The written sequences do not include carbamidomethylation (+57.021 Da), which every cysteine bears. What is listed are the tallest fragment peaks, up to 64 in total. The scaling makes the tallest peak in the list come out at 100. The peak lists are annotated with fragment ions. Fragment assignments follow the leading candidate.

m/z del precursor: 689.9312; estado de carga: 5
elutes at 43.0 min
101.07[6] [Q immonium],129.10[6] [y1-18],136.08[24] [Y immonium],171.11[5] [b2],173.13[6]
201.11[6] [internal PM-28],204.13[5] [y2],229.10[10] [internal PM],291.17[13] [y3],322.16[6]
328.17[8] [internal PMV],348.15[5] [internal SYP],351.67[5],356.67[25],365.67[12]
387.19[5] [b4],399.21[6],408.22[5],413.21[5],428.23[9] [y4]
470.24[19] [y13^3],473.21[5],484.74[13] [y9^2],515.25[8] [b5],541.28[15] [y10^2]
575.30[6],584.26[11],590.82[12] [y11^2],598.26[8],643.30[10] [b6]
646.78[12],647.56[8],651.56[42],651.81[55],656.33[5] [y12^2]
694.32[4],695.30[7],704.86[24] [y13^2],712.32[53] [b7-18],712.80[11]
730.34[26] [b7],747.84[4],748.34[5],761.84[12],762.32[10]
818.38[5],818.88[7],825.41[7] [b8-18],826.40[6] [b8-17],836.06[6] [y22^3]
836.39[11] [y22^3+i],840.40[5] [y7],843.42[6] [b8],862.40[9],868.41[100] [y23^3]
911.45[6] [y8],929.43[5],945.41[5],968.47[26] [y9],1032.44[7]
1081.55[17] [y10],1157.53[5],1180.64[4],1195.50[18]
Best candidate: LGDTQQSIPGNEERFDSYPMVLGAQHFHSGK
Confidence: 99%
Modified residues: none | Mass error: +1.1 ppm | Organism: Homo sapiens | Observed mass: 3444.620 Da | Stretches of unproven order: L1-G2, D3-T4, G10-Y18, Q25-F27, G30-K31

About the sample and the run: Source organism: Homo sapiens. Sample details: strain: HEK293T; medium: DMEM with 10% fetal calf serum and 2 mM glutamine; method: Q Exactive, HCD, label-free. Enzymatic digestion was performed using trypsin. The peptide ions were fragmented by HCD.